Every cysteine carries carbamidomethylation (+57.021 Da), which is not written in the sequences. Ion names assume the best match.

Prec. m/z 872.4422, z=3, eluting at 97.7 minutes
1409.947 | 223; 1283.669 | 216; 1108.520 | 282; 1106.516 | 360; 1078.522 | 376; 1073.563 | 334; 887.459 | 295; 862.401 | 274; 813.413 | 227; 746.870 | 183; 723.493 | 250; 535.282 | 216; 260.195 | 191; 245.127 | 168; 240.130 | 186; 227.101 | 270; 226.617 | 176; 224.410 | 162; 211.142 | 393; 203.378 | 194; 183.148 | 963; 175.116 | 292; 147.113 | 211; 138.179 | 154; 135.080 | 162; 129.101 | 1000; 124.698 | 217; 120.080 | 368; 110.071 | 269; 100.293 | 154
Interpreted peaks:
y1 147.113
y2 260.195
y7 887.459
y9 1073.563
b8 862.401
b10 1106.516
y1-H2O 129.101
y6-NH3 813.413
a10 1078.522
imm(F) 120.080
Best hit: LFDGRSGEPFPEPISVGYMYILK [0.90]
Calculated monoisotopic mass: 2614.3141 Da | Error: -3.6 ppm | Share of listed intensity explained: 41% | Backbone bonds with an ion: 6 of 22 | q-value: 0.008 | Protein match: DNA-directed RNA polymerase subunit beta (rpoB, Q9L0L0) | Protein positions: 995-1017 | Observed mass: 2614.305 Da | Stretches of unproven order: L1-E8, P9-F10, P11-I14, S15-V16, G17-I21

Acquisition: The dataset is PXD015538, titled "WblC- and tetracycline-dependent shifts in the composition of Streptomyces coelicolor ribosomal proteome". Species of origin: Streptomyces coelicolor A3(2). The study tests whether the antibiotic-responsive transcription factor WblC (WhiB7) changes the protein composition of ribosomes during tetracycline stress in Streptomyces coelicolor. 70S ribosome fractions from untreated wild type, tetracycline-treated wild type and tetracycline-treated ΔwblC cells were compared by label-free quantitative proteomics. enzyme=trypsin. How were the spectra acquired? On Q Exactive, using HCD.